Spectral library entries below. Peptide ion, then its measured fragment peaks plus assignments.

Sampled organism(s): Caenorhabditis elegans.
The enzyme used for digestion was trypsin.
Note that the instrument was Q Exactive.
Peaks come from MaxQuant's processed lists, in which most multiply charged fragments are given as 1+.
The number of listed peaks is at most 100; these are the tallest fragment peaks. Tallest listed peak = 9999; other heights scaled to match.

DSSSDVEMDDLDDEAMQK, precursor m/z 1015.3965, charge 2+
145.441 = 737 / 152.056 = 3454 / 157.060 = 1322 /
174.160 = 6308 / 175.071 = 1394 "a2" / 185.055 = 832 "b2-H2O" /
185.185 = 714 / 203.065 = 2092 "b2" / 248.707 = 818 /
254.076 = 1153 / 257.163 = 842 / 258.144 = 1546 "y2-NH3" /
272.088 = 6054 "b3-H2O" / 275.171 = 1016 "y2" / 290.097 = 1572 "b3" /
302.136 = 860 "int SDV" / 359.118 = 1784 "b4-H2O" / 379.276 = 883 /
406.211 = 2822 "y3" / 447.168 = 745 / 456.135 = 840 /
473.134 = 1362 / 474.147 = 1781 "b5-H2O" / 477.252 = 2998 "y4" /
492.154 = 1329 "b5" / 591.222 = 1439 "b6" / 615.197 = 832 /
721.312 = 1059 "y6" / 836.340 = 1799 "y7" / 837.348 = 1911 "y7 iso1" /
993.874 = 1033 / 1065.438 = 1098 / 1179.479 = 4035 "y10" /
1310.512 = 7411 "y11" / 1422.557 = 2226 / 1439.574 = 9999 "y12" /
1441.570 = 2761 / 1543.910 = 1006 / 1766.850 = 1344 /
1768.464 = 1313
Certainty: near certain

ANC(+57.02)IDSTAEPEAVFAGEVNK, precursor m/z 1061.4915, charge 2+
158.862 = 252 / 174.160 = 1472 / 186.087 = 419 "b2" /
203.113 = 306 / 209.782 = 382 / 221.541 = 257 /
246.128 = 539 / 255.109 = 1763 / 261.155 = 629 "y2" /
298.138 = 786 "int AEP" / 320.416 = 322 / 324.353 = 239 /
324.648 = 289 / 332.776 = 263 / 346.118 = 5927 "b3" /
360.223 = 459 "y3" / 368.194 = 1005 / 389.148 = 585 "int C(+57.02)ID" /
441.278 = 267 / 459.199 = 476 "b4" / 546.287 = 1647 "y5" /
574.230 = 331 "b5" / 617.327 = 2079 "y6" / 764.392 = 3042 "y7" /
934.503 = 998 "y9" / 1160.592 = 9999 "y11" / 1162.610 = 1649 /
1289.646 = 410 "y12" / 1290.630 = 1372 / 1360.675 = 3586 "y13" /
1462.728 = 944 / 1549.762 = 826 / 1550.722 = 393 /
1664.776 = 3205 / 1766.882 = 516
Certainty: near certain

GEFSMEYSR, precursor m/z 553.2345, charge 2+
141.066 = 843 / 147.112 = 958 / 157.133 = 1074 /
159.076 = 3510 "a2" / 159.112 = 500 / 171.246 = 517 /
175.119 = 2575 "y1" / 185.165 = 7421 / 187.071 = 3003 "b2" /
199.180 = 485 / 201.123 = 962 / 209.061 = 502 /
209.901 = 488 / 213.160 = 7372 / 215.140 = 863 /
216.097 = 925 / 235.108 = 561 / 247.905 = 482 /
274.186 = 670 / 335.849 = 470 / 412.255 = 877 /
425.215 = 1925 "y3" / 441.085 = 450 / 441.999 = 519 /
450.202 = 637 / 526.274 = 792 / 561.265 = 1006 /
635.345 = 567 / 635.446 = 562 / 669.358 = 552 /
685.298 = 4350 "y5" / 691.371 = 1180 / 692.375 = 2036 /
772.328 = 7089 "y6" / 778.407 = 5639 / 779.404 = 9999 /
856.435 = 657 / 891.483 = 3925 / 892.489 = 8041 /
919.400 = 3259 "y7" / 1005.592 = 543
Certainty: near certain

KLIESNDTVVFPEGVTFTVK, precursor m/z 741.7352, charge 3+
142.061 = 419 / 147.112 = 565 "y1" / 152.057 = 2817 /
167.055 = 1111 / 169.143 = 176 / 171.112 = 183 /
173.128 = 217 / 174.160 = 213 / 175.119 = 200 /
179.115 = 186 / 186.591 = 185 / 199.108 = 376 "int PE-CO" /
217.309 = 190 / 219.151 = 205 / 221.084 = 163 /
225.043 = 482 / 227.103 = 566 "int PE" / 239.095 = 347 /
240.094 = 215 / 247.855 = 304 / 248.322 = 197 /
279.097 = 278 / 281.051 = 318 / 285.008 = 170 /
299.061 = 6664 / 300.137 = 691 / 344.976 = 413 /
347.225 = 189 "y3" / 355.070 = 527 / 355.272 = 232 "b3" /
358.986 = 218 / 359.027 = 2956 / 383.188 = 265 "int PEGV" /
416.036 = 462 / 440.936 = 332 / 442.228 = 241 "b8-H2O²⁺" /
494.295 = 192 "y4" / 568.361 = 189 / 613.286 = 205 /
751.433 = 2030 "y7" / 800.414 = 338 "b7" / 880.471 = 1133 "y8" /
883.448 = 512 "b8-H2O" / 901.464 = 716 "b8" / 977.531 = 9999 "y9" /
1000.531 = 3957 "b9" / 1031.761 = 219 / 1099.596 = 2578 "b10" /
1124.589 = 600 "y10" / 1832.717 = 327
Certainty: near certain